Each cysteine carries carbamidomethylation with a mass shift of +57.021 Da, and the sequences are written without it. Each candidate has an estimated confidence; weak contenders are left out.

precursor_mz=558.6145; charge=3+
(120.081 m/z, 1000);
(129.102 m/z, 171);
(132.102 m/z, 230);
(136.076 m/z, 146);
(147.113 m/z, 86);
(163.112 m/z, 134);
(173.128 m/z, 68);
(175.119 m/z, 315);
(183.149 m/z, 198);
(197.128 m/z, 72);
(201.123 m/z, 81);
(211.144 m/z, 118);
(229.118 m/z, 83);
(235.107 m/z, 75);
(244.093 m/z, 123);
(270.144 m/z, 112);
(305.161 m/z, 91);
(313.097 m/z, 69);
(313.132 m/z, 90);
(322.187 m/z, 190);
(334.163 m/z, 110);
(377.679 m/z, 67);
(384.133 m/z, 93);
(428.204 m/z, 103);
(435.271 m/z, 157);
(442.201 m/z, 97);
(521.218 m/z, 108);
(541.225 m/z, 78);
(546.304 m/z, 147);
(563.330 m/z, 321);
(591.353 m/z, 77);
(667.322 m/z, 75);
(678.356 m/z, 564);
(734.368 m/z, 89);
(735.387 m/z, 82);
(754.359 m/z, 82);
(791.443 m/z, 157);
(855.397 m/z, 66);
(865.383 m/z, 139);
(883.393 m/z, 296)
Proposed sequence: PLFHGDSEIDQLFR
Match confidence: 0.99
Molecular formula: C76H112N20O23 | Calculated mass: 1672.8209 Da | Mass error: +0.4 ppm | Matched intensity: 70% | Species: Homo sapiens | Neutral mass: 1672.822 Da | Residues whose order the peaks leave open: P1-L2, F3-D6
Fragment assignments: 120.081 [imm. F]; 678.356 [y5]; 563.330 [y4]; 175.119 [y1]; 883.393 [b8]; 183.149 [a2]; 322.187 [y2]; 791.443 [y6]; 435.271 [y3]; 546.304 [y4-17]; 865.383 [b8-18]; 244.093 [internal DQ]; 211.144 [b2]; 334.163 [b6^2+]; 442.201 [b8^2+]; 305.161 [y2-17]; 229.118 [internal ID]; 754.359 [b7]; 201.123 [internal ID-28]; 667.322 [b6]; 377.679 [b7^2+]; 855.397 [a8]

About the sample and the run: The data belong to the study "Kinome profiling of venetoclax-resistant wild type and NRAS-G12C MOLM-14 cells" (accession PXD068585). Sample origin: Homo sapiens. Protein digestion was performed with trypsin. Run on Q Exactive HF, fragmented with HCD.